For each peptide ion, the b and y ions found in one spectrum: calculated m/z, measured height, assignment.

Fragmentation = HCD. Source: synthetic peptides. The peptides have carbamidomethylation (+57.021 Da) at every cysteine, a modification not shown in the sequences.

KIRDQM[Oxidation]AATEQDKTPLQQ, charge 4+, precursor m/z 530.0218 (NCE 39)
147.076/1000(y1) 430.226/384(b7^2+) 513.314/257(b4) 465.745/210(b8^2+) 702.333/185(b12^2+)
394.708/168(b6^2+) 930.483/125(b8) 580.790/112(b10^2+) 644.819/103(b11^2+) 516.269/98(b9^2+)
859.445/81(b7) 577.289/62(b15^3+) 766.380/61(b13^2+) 788.408/60(b6) 544.939/60(b14^3+)
275.135/54(y2) 321.190/53(b5^2+) 641.373/52(b5) 485.272/52(y4) 816.904/48(b14^2+)
1160.573/44(b10) 398.287/43(b3) 1031.530/32(b9) 829.441/32(y7)

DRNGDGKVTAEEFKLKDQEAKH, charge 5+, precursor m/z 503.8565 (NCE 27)
156.077/1000(y1) 558.227/983(b5) 415.231/493(y10^3+) 558.621/366(y14^3+) 591.644/313(y15^3+)
636.794/230(b12^2+) 484.762/221(y8^2+) 744.701/173(b20^3+) 421.709/149(b8^2+) 615.248/144(b6)
548.809/138(y9^2+) 484.251/134(y4) 572.273/110(b11^2+) 524.939/107(y13^3+) 622.343/107(y10^2+)
458.245/97(y11^3+) 786.904/93(y13^2+) 472.233/91(b9^2+) 554.281/81(b15^3+) 787.400/76(b21^3+)
507.752/71(b10^2+) 635.322/69(b17^3+) 751.386/68(y12^2+) 501.260/68(y12^3+) 443.200/66(b4)
721.022/61(b19^3+) 837.428/57(y14^2+) 743.343/54(b7) 364.172/49(y6^2+) 306.659/47(y5^2+)
686.865/45(y11^2+) 372.175/43(b7^2+) 612.310/40(y5) 355.209/32(y3) 428.220/29(y7^2+)
366.208/28(y9^3+)

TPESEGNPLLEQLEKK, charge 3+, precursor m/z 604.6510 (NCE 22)
807.423/1000(y14^2+) 742.901/924(y13^2+) 634.864/541(y11^2+) 199.108/385(b2) 715.289/334(b7)
699.385/299(y12^2+) 549.332/268(y9^2+) 887.520/247(y7) 275.208/232(y2) 328.150/213(b3)
855.949/189(y15^2+) 774.436/185(y6) 925.426/93(b9) 645.393/72(y5) 147.113/70(y1)
544.225/69(b5) 444.263/66(y7^2+) 415.182/59(b4) 1038.510/37(b10) 606.353/36(y10^2+)
404.250/31(y3) 323.200/31(y5^2+) 1167.553/30(b11) 387.721/29(y6^2+) 517.334/29(y4)
1097.656/21(y9) 1537.738/18(b14) 1295.611/16(b12) 601.246/13(b6) 1000.604/12(y8)

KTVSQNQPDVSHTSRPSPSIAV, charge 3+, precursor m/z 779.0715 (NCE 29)
1017.504/1000(b19^2+) 189.123/924(y2) 1074.046/911(b20^2+) 1003.998/667(y19^2+) 1014.558/607(y10)
1104.056/487(y21^2+) 998.490/481(b9) 1109.564/465(b21^2+) 775.402/447(y15^2+) 786.410/419(b7)
1053.532/403(y20^2+) 118.086/341(y1) 913.510/337(y9) 833.419/314(b15^2+) 669.362/301(y13^2+)
896.453/278(y17^2+) 1238.649/275(y12) 1151.617/262(y11) 711.852/251(b13^2+) 576.312/239(y11^2+)
1184.591/226(b11) 329.218/198(b3) 925.461/196(b17^2+) 230.150/195(b2) 486.292/193(y5)
1097.559/187(b10) 661.328/175(b12^2+) 670.377/172(y7) 658.352/158(b6) 619.828/154(y12^2+)
499.749/115(b9^2+) 544.309/113(b5) 393.709/97(b7^2+) 826.478/97(y8) 960.482/80(y18^2+)
416.250/71(b4) 302.207/63(y3) 592.799/53(b11^2+)

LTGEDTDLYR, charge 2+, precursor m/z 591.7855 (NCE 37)
968.432/1000(y8) 451.266/617(y3) 667.341/583(y5) 782.368/474(y6) 175.119/418(y1)
1069.480/359(y9) 215.139/210(b2) 566.293/187(y4) 338.182/177(y2) 911.411/147(y7)
334.174/18(y5^2+) 272.160/6(b3)

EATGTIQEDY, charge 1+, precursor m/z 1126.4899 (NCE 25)
554.209/1000(y4) 830.389/497(b8) 926.410/475(y8) 945.416/472(b9) 701.346/431(b7)
573.288/384(b6) 667.293/314(y5) 460.204/255(b5) 825.362/172(y7) 297.108/106(y2)
768.341/86(y6) 426.151/69(y3) 182.081/58(y1) 359.156/30(b4) 997.447/29(y9)
302.135/26(b3)

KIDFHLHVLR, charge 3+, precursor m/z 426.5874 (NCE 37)
524.330/1000(y4) 637.414/753(y5) 175.119/440(y1) 387.271/422(y3) 387.740/322(y6^2+)
262.669/235(y4^2+) 288.203/204(y2) 774.473/158(y6) 461.275/112(y7^2+) 518.788/99(y8^2+)
921.542/53(y7) 641.341/47(b5) 575.330/47(y9^2+) 319.211/46(y5^2+) 1036.569/44(y8)
504.282/29(b4) 357.213/27(b3) 242.186/19(b2) 754.425/11(b6)

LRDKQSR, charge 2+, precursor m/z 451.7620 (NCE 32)
175.119/1000(y1) 518.305/902(y4) 633.331/734(y5) 385.219/412(b3) 728.405/346(b6)
270.192/189(b2) 641.373/164(b5) 513.314/140(b4) 395.220/109(y6^2+)

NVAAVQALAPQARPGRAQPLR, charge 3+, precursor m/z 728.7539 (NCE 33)
865.500/1000(y16^2+) 214.119/996(b2) 986.072/857(y19^2+) 285.156/787(b3) 356.193/643(b4)
915.034/612(y17^2+) 950.553/605(y18^2+) 801.471/512(y15^2+) 765.952/347(y14^2+) 175.119/319(y1)
709.410/302(y13^2+) 673.892/277(y12^2+) 694.394/188(b14^2+) 455.261/126(b5) 654.357/82(b7)
894.527/81(y8) 1005.571/72(b20^2+) 583.320/55(b6) 257.161/50(y4^2+) 447.767/45(y8^2+)
836.474/43(b17^2+) 584.352/40(y5) 385.256/39(y3)

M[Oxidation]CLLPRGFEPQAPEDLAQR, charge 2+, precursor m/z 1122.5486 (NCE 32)
487.299/1000(y4) 1124.569/739(y10) 175.119/240(y1) 855.932/176(y15^2+) 1457.702/167(y13)
602.326/162(y5) 1120.528/155(b9) 1049.031/136(y18^2+) 828.421/134(y7) 1757.799/130(b15)
421.157/125(b3) 899.458/123(y8) 969.016/112(y17^2+) 308.073/87(b2) 1253.612/73(y11)
1416.676/65(b12) 374.215/47(y3) 303.178/44(y2)

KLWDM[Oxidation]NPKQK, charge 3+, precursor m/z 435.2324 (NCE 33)
500.319/1000(y4) 147.113/468(y1) 876.424/409(y7) 543.293/344(b4) 531.755/307(y8^2+)
275.171/285(y2) 614.362/166(y5) 250.663/165(y4^2+) 588.298/155(y9^2+) 761.397/154(y6)
403.266/145(y3) 242.186/144(b2) 381.202/102(y6^2+) 438.716/88(y7^2+) 428.266/80(b3)
1062.504/68(y8) 804.371/54(b6) 690.328/48(b5) 579.292/28(b9^2+) 1029.519/26(b8)